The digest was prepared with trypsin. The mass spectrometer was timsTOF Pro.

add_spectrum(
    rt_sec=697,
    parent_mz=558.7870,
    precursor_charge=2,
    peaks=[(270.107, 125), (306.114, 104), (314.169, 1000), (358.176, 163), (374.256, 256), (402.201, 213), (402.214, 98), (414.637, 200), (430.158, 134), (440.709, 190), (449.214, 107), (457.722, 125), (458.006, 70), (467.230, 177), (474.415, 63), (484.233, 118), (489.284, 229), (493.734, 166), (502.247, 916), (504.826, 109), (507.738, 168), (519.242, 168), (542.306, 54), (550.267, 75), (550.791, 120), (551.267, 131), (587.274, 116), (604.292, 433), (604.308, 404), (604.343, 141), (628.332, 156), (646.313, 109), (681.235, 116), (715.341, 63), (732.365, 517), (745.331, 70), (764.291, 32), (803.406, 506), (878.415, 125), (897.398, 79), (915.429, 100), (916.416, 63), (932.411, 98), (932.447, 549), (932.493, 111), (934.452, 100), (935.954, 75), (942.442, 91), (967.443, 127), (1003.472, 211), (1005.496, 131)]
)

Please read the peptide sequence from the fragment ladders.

The precursor ion at m/z 558.7870 carries charge 2+, so its neutral mass is 1115.559 Da.

y series, reading in from the C-terminus, initial value water plus a proton (19.018):
y 374.256: +355.238 = an unassigned stretch
y 489.284: +115.028 = D
y 604.308: +115.024 = D
y 732.365: +128.057 = Q
y 803.406: +71.041 = A
y 932.447: +129.041 = E
y 1003.472: +71.025 = A
Last y -> MH+ (whole peptide): 113.09 = L/I

b series, read from the N-terminus, beginning at a proton (1.007):
b 314.169: +313.162 = an unassigned stretch
b 942.442: +628.273 = an unassigned stretch
End of the b ladder to MH+ - H2O: 156.11 = R

Across the two ladders, b 942.442 to the complement of y 374.256: 199.12 = maybe A + K; order not shown

The steps fix LAEAQDD[gap 199.12]R, where a mass stands for residues that they leave open. Each L may be isoleucine.

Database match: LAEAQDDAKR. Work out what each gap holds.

AK accounts for the 199.12 gap (calc. 199.132).
The whole peptide comes to 1115.557 Da, against 1115.559 measured.

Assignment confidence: 99%
Fragment ions: y3 (374.256); y4 (489.284); y5 (604.308); y6 (732.365); y7 (803.406); y7^2 (402.201); y8 (932.447); y9 (1003.472); y9^2 (502.247); b3 (314.169); b9 (942.442); y5-NH3 (587.274); y6-NH3 (715.341); y6-NH3^2 (358.176); y8-NH3 (915.429); y8-H2O^2 (457.722); y9-NH3^2 (493.734); prec-NH3^2 (550.267); int AQDD (430.158)